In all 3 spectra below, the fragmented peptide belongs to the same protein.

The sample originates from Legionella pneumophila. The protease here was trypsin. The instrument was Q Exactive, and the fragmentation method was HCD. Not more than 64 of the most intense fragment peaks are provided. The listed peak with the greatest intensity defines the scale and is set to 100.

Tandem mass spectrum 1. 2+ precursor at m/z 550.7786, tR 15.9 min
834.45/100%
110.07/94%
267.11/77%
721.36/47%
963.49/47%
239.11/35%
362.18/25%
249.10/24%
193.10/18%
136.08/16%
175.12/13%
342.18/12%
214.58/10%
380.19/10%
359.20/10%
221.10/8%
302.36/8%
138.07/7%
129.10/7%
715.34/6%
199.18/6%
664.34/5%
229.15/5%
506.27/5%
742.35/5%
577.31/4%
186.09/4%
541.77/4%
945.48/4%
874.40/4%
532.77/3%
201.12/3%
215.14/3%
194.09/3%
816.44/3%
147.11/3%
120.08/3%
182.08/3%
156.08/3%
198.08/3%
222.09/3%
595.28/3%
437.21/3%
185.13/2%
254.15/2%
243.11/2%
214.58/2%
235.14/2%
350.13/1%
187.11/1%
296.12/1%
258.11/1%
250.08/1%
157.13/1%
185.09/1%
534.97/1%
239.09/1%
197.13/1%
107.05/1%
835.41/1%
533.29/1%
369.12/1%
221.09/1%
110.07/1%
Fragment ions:
110.07 imm. H
120.08 imm. F
175.12 y1
185.09 PS internal
239.11 a2
249.10 b2-H2O
267.11 b2
342.18 y3-NH3
359.20 y3
362.18 b3-H2O
380.19 b3
437.21 b4
506.27 y4
541.77 p-H2O^2+
577.31 y5
595.28 b6
664.34 y6
721.36 y7
742.35 b7
816.44 y8-H2O
834.45 y8
945.48 y9-H2O
963.49 y9
Proposed peptide: HEIGSAFPSR (confidence 0.99)

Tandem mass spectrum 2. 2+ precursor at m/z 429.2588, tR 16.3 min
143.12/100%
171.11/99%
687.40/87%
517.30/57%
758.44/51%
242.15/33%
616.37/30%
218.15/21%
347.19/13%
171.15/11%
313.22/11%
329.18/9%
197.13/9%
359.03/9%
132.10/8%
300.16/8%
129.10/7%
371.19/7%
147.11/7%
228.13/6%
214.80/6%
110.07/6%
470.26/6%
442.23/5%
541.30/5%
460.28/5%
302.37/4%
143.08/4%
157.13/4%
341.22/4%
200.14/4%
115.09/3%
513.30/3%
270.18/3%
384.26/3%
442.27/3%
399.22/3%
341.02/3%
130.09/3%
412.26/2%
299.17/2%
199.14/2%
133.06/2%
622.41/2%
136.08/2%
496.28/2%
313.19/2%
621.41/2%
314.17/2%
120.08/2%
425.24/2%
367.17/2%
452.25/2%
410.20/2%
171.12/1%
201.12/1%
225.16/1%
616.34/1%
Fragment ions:
115.09 AA-CO internal
129.10 y1-H2O
130.09 y1-NH3
143.08 AA internal
143.12 a2
147.11 y1
171.11 b2
200.14 y2-H2O
201.12 y2-NH3
218.15 y2
228.13 AVG internal
242.15 b3
270.18 VGL internal
299.17 AAVG internal
300.16 GLE internal
313.22 a4
314.17 LEA internal
329.18 y3-H2O
341.22 b4
347.19 y3
371.19 GLEA internal
399.22 VGLE internal
442.27 y4-H2O
460.28 y4
517.30 y5
616.37 y6
687.40 y7
758.44 y8
Proposed peptide: VAAVGLEAK (confidence 0.99)

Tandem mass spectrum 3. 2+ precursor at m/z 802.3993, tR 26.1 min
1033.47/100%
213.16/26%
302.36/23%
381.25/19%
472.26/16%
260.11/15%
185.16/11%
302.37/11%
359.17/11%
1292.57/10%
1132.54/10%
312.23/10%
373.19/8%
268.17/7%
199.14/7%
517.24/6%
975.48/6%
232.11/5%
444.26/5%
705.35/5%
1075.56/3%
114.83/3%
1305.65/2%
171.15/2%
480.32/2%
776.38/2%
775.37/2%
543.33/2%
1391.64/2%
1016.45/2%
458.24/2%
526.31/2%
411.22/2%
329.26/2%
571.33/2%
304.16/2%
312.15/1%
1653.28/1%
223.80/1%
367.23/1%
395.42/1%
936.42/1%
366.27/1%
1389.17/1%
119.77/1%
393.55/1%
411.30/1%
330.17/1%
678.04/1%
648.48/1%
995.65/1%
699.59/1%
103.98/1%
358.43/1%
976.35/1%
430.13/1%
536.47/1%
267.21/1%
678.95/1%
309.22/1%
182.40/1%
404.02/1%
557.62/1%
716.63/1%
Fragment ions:
185.16 a2
213.16 b2
232.11 VC[Carbamidomethyl]-CO internal
260.11 VC[Carbamidomethyl] internal
304.16 y2
312.23 b3
359.17 VC[Carbamidomethyl]V internal
373.19 LVC[Carbamidomethyl] internal
444.26 a4
472.26 b4
517.24 y9^2+
543.33 a5
571.33 b5
936.42 y8
1016.45 y9-NH3
1033.47 y9
1132.54 y10
1292.57 y11
1391.64 y12
Proposed peptide: VLVC[Carbamidomethyl]VPC[Carbamidomethyl]GSTQVER (confidence 0.99)

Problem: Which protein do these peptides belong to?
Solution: Cell shape-determining protein MreB (mreB_1, A0A0C9N220).

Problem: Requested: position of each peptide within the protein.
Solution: VAAVGLEAK (50-58), VLVCVPCGSTQVER (108-121), HEIGSAFPSR (218-227).

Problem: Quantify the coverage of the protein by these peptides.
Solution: They cover 33 of 345 residues (10%).